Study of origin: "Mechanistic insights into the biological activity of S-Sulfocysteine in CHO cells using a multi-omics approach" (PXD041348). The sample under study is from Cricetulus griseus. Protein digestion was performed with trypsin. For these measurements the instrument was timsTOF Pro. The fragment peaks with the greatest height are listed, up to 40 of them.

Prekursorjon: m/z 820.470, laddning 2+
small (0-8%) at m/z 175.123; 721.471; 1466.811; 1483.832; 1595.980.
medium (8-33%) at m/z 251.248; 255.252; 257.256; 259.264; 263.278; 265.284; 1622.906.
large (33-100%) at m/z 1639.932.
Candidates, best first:
* (+304.21)-VTANNDK(+304.21)NR 60%
Ion assignments:
  721.471 y3
  1639.932 precursor